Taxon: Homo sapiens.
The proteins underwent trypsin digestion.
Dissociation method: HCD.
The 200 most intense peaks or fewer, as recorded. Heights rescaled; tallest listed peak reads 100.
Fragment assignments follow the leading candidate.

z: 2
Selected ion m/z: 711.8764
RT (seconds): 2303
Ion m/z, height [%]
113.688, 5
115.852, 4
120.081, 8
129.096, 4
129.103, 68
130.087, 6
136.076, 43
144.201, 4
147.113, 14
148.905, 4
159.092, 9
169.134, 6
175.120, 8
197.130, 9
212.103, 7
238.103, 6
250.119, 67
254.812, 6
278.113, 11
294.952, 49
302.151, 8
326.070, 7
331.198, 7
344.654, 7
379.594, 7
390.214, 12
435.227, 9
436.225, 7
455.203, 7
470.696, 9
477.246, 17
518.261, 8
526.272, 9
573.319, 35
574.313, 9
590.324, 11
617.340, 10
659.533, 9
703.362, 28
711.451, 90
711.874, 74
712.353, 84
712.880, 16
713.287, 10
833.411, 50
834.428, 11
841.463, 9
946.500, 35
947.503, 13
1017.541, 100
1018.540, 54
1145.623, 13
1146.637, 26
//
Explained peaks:
129.103  y1-18
130.087  y1-17
136.076  Imm-Y
147.113  y1
159.092  Imm-W
250.119  a2
278.113  b2
390.214  y3
477.246  b4
573.319  y10^2
590.324  b5
617.340  y5
703.362  p-17^2
711.874  p^2
833.411  y7
946.500  y8
947.503  y8+i
1017.541  y9
1018.540  y9+i
1145.623  y10
Suggested sequence: NYKALSEVQGWK
Est. probability: 0.99
PTMs: none; Chemical formula: C65H99N17O19; Intensity explained: 59%; Cleavages seen: 7 of 11; Protein match: Serpin A12 (SERPINA12, Q8IW75); Neutral mass: 1421.738 Da